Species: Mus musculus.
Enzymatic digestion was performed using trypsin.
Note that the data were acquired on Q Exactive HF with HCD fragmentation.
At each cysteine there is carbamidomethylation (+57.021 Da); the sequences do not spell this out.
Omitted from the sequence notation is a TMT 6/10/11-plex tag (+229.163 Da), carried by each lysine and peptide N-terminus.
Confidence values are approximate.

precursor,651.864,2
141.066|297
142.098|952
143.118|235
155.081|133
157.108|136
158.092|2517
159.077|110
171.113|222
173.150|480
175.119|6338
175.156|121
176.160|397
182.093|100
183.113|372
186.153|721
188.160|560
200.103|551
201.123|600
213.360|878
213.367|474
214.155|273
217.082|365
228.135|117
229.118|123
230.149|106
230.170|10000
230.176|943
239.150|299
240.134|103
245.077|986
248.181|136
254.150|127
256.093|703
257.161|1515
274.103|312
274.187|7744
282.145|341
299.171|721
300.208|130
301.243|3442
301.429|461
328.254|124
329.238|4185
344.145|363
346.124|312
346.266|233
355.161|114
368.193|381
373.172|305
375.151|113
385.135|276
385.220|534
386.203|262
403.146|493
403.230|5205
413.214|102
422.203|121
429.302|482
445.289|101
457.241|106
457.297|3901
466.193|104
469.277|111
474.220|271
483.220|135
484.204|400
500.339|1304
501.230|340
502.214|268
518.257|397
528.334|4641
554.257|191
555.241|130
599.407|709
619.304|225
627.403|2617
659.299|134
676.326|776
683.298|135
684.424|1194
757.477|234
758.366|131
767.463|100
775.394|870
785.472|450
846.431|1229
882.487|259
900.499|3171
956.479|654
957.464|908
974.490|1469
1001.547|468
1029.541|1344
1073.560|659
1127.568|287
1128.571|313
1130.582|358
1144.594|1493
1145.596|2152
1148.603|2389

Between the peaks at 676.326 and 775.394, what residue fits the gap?
Measured gap 99.068 versus residue mass 99.068: a match to valine (V).

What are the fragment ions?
{"cleaved tag": 230.170, "y2": 274.187, "y1": 175.119, "y3": 403.230, "b3": 528.334, "b1": 329.238, "b2": 457.297, "a1": 301.243, "b7": 900.499, "b4": 627.403, "y1-NH3": 158.092, "y2-NH3": 257.161, "y9": 974.490, "b8": 1029.541, "a3": 500.339, "y8": 846.431, "b5": 684.424, "internal-DE": 245.077, "y9-NH3": 957.464, "y7": 775.394, "y6": 676.326, "internal-QAV": 299.171, "a4": 599.407, "internal-GTD-H2O": 256.093, "y9-H2O": 956.479, "internal-EV-CO": 201.123, "internal-QA": 200.103, "y3-H2O": 385.220, "internal-GTDE": 403.146, "a2": 429.302, "a8": 1001.547, "b6": 785.472, "y4": 518.257, "internal-TD": 217.082, "internal-DEV": 344.145, "y4-NH3": 501.230, "internal-GTD": 274.103, "internal-TDE": 346.124, "internal-VGTD": 373.172, "internal-GT-H2O": 141.066, "y3-NH3": 386.203, "b7-H2O": 882.487, "internal-AV-CO": 143.118, "a6": 757.477, "y5": 619.304, "internal-AV": 171.113, "y1-H2O": 157.108, "y6-NH3": 659.299, "y7-NH3": 758.366, "internal-EV": 229.118, "internal-AVG": 228.135, "internal-GT": 159.077, "b6-H2O": 767.463}

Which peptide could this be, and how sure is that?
{"VQAVGTDEVR": 0.99}

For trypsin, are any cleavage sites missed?
Zero missed sites.

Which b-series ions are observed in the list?
b1, b2, b3, b4, b5, b6, b7 and b8.

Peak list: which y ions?
y1, y2, y3, y4, y5, y6, y7, y8 and y9.